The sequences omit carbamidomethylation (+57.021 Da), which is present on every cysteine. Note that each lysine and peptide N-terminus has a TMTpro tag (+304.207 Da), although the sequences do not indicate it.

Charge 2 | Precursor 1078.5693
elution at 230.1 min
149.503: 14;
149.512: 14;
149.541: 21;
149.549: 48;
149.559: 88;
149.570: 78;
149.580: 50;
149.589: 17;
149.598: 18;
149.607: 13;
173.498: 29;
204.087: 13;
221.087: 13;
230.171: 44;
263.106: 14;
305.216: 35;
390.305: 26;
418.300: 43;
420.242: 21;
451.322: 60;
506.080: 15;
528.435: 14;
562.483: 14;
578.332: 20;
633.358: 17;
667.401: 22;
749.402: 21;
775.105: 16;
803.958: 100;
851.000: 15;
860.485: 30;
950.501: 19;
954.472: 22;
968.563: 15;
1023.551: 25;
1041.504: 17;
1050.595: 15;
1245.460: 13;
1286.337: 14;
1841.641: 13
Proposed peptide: LCFDNSFSTISEK
Confidence in the match: very high
Modifications: only the fixed ones
Chemical formula: C83[13C]14H152N18[15N]4O30S
Theoretical neutral mass: 2155.1117 Da
Error: +5.7 ppm
Share of listed intensity explained: 24%
From protein: Transmembrane emp24 domain-containing protein 1 (Tmed1, Q3V009)
Location: 105-117
Protein's organism: Mus musculus
Residues whose order the peaks leave open: F3-N5, S8-I10, S11-E12
Peak labels: 451.32 y1 +K; 667.40 y3 +SE; 968.56 y6 +STI; 418.30 b1 +L; 578.33 b2 +C; 954.47 b5 +FDN; 1041.50 b6 +S; 390.31 a1; 305.22 tag ion

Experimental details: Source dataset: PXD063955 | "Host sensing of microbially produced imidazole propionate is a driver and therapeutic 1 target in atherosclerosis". Origin (species): Mus musculus. The protease used was trypsin. Fragmentation by HCD; spectra measured on Orbitrap Fusion.